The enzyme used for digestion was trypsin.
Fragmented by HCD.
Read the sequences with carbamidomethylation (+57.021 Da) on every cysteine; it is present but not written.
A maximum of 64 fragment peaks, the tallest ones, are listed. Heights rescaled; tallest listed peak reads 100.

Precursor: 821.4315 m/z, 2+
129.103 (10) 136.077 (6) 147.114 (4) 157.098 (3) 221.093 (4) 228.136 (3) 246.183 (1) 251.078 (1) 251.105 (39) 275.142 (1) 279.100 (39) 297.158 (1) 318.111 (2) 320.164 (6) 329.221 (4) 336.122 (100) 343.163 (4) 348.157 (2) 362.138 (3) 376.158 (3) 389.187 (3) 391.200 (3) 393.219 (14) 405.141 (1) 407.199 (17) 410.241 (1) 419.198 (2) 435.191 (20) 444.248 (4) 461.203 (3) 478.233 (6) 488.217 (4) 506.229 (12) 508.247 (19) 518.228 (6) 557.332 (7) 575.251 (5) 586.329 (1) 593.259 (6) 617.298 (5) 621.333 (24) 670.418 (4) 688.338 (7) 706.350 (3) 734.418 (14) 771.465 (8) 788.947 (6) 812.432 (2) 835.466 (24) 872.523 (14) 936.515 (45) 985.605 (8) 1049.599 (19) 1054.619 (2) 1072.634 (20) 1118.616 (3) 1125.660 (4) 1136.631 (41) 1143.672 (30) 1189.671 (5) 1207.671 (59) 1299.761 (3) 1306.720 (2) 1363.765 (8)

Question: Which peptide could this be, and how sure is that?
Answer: DYGVASLTTILDM(+15.99)VK
Match confidence: 99%

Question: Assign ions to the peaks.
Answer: 336.122 is b3 | 1207.671 is y11 | 936.515 is y8 | 1136.631 is y10 | 279.100 is b2 | 251.105 is a2 | 1143.672 is y11-CH4SO | 835.466 is y7 | 621.333 is y5 | 1072.634 is y10-CH4SO | 435.191 is b4 | 1049.599 is y9 | 508.247 is y4 | 393.219 is y3 | 734.418 is y6 | 506.229 is b5 | 129.103 is y1-H2O | 985.605 is y9-CH4SO | 771.465 is y7-CH4SO | 1363.765 is y13 | 557.332 is y5-CH4SO | 688.338 is b7-H2O | 320.164 is int YGV | 593.259 is b6 | 478.233 is a5 | 136.077 is imm(Y) | 575.251 is b6-H2O | 444.248 is y4-CH4SO | 670.418 is y6-CH4SO | 329.221 is y3-CH4SO | 147.114 is y1 | 221.093 is int YG | 488.217 is b5-H2O | 391.200 is int YGVA | 157.098 is int GV | 1299.761 is y13-CH4SO | 706.350 is b7 | 228.136 is int GVA | 1118.616 is y10-H2O | 376.158 is int LDM(+15.99) | 318.111 is b3-H2O | 812.432 is precursor-H2O++ | 246.183 is y2